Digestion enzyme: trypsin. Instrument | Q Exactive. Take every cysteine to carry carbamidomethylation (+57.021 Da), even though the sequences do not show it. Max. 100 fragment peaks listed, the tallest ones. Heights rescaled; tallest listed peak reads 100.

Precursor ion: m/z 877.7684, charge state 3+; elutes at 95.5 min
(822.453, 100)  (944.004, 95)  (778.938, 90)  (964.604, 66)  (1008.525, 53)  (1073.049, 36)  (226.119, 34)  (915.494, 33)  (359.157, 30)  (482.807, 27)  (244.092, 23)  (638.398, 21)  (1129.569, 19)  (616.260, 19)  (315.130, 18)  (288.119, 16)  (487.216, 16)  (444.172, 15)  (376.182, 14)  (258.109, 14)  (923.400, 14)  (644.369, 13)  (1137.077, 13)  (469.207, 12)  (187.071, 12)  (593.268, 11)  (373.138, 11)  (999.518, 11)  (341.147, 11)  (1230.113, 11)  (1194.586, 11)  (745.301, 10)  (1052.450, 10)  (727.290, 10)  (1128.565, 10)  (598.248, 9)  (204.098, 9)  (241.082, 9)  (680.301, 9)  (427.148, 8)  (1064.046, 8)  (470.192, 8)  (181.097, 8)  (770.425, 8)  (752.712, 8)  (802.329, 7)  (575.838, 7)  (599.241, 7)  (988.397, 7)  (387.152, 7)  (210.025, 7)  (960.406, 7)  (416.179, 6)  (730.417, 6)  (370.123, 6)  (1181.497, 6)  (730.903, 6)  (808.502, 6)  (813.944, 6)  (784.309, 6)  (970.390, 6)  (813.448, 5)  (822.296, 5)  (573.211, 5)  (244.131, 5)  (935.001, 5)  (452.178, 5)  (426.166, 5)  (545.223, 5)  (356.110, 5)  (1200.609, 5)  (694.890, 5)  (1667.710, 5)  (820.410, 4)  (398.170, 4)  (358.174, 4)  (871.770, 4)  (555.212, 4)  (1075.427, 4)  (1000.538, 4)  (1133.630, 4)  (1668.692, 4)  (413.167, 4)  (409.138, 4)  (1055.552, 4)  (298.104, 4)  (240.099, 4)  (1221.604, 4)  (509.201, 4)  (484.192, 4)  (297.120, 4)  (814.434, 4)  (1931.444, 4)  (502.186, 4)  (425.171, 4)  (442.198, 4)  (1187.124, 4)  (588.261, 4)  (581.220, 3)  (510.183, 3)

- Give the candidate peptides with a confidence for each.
  ATADQEEGWSPATHADGLRPGLPVR
Confidence in the match: 99%
Lower-ranked matches: none close

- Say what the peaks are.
  187.07: int(AD)
226.12: b3-H2O
240.10: int(QE-H2O)
244.09: int(DQ)
244.13: b3
258.11: int(QE)
288.12: int(TAD)
315.13: int(ADQ)
341.15: b4-H2O
359.16: b4
373.14: int(DQE)
387.15: int(QEE)
416.18: int(TADQ)
444.17: int(ADQE)
469.21: b5-H2O
470.19: b5-NH3
482.81: y9++
487.22: b5
575.84: y11++
588.26: a6
593.27: int(PATHAD)
598.25: b6-H2O
616.26: b6
638.40: y6
644.37: y12++
694.89: y13++
727.29: b7-H2O
730.42: y14++
745.30: b7
770.43: y15-NH3++
778.94: y15++
784.31: b8-H2O
802.33: b8
813.45: y16-H2O++
813.94: y16-NH3++
820.41: y23+++
822.45: y16++
871.77: parent-H2O+++
915.49: y17++
935.00: y18-H2O++
944.00: y18++
960.41: a9
964.60: y9
970.39: b9-H2O
988.40: b9
999.52: y19-H2O++
1008.53: y19++
1064.05: y20-H2O++
1073.05: y20++
1075.43: b10
1128.57: y21-NH3++
1137.08: y21++
1194.59: y22++
1221.60: y23-NH3++
1230.11: y23++
1667.71: b16